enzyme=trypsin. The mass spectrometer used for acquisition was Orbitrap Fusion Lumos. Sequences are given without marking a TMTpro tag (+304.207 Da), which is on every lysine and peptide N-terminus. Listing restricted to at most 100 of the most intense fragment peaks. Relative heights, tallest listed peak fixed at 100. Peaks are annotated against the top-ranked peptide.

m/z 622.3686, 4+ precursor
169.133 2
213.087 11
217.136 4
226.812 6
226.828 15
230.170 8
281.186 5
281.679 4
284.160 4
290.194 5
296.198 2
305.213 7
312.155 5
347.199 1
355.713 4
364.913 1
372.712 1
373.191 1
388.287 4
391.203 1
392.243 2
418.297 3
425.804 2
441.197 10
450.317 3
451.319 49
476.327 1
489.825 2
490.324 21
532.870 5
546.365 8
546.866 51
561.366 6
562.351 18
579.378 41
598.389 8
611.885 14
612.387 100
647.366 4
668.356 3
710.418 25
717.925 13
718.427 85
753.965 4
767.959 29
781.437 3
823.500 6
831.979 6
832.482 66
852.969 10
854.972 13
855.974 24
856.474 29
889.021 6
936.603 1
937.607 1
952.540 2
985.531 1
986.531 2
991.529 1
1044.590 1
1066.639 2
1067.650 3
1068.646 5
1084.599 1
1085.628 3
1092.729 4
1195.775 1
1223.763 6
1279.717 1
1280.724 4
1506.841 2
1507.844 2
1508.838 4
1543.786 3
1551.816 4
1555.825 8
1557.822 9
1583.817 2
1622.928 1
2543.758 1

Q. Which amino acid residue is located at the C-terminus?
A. Lysine, i.e. K.

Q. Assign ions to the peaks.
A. y1 451.319 | y2 579.378 | y2 2+ 290.194 | y3 710.418 | y3 2+ 355.713 | y4 823.500 | y5 952.540 | b1 418.297 | b2 2+ 425.804 | b3 2+ 490.324 | b4 1092.729 | b4 2+ 546.866 | b5 1223.763 | b5 2+ 612.387 | b7 2+ 718.427 | b8 2+ 767.959 | b9 2+ 832.482 | b10 2+ 889.021 | y2-H2O 561.366 | y2-NH3 562.351 | y2-NH3 2+ 281.679 | y3-NH3 2+ 347.199 | a5 1195.775 | int PD 213.087 | int PDV 312.155 | int LMQ 373.191 | int PDVE 441.197 | intact tag 305.213

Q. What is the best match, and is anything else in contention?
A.
  LKELMPDVELMQK [confident, 99%]

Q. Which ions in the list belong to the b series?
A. b1, b2, b3, b4, b5, b7, b8, b9 and b10.

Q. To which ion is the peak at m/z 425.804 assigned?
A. What appears at m/z 425.804 is b2 2+, namely the first 2 residues (LK), charge 2+.